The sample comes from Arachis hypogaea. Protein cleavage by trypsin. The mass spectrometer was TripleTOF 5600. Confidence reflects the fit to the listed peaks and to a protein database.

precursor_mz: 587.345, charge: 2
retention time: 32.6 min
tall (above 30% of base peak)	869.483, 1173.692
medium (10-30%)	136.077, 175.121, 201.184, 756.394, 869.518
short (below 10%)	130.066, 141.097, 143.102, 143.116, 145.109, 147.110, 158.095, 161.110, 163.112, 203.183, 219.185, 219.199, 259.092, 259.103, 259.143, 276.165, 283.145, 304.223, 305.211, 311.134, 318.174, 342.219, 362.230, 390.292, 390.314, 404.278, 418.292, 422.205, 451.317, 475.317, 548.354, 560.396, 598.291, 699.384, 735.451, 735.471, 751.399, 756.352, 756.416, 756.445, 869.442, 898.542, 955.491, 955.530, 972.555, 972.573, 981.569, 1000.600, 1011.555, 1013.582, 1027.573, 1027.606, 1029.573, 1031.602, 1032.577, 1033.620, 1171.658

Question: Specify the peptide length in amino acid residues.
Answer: 7 residues.

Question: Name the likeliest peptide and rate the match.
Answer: [+304.2054]-LGLFYTR 99%

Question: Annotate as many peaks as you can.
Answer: prec (1173.69); imm(Y) (136.08); y6 (756.39); y1 (175.12); b1 (418.29); y2-NH3 (259.14); b2 (475.32); cleaved tag (305.21); b4 (735.47); y1-NH3 (158.10); b5 (898.54); y3-NH3 (422.21); y5 (699.38); b6-H2O (981.57); y2 (276.17); a3 (560.40)

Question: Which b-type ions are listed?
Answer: b1, b2, b4 and b5.

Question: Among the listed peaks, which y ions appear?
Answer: y1, y2, y5 and y6.